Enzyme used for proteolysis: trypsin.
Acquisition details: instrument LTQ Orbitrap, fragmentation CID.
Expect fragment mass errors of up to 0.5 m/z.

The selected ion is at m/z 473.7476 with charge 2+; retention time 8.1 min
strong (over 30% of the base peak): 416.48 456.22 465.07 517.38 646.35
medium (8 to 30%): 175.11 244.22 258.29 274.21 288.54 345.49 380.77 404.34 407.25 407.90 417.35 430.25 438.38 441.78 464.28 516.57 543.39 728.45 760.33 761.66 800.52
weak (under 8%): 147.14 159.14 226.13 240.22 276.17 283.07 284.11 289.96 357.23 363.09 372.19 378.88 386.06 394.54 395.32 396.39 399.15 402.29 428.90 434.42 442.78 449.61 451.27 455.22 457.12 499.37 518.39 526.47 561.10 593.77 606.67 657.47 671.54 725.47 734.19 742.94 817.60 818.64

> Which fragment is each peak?
147.14,y1
276.17,y2
404.34,y3
517.38,y4
646.35,y5
760.33,y6
380.77,y6++
416.48,y7++
430.25,b4
543.39,b5
671.54,b6
800.52,b7
258.29,y2-H2O
499.37,y4-H2O
283.07,b3-H2O
284.11,b3-NH3
159.14,a2
465.07,precursor-H2O++
518.39,y4 isotope

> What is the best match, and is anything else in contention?
DANELKEK, near certain, 99%

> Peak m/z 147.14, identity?
The signal at m/z 147.14 is annotated y1: the last residue (K), charge 1+.

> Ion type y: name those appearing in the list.
y1, y2, y3, y4, y5, y6 and y7.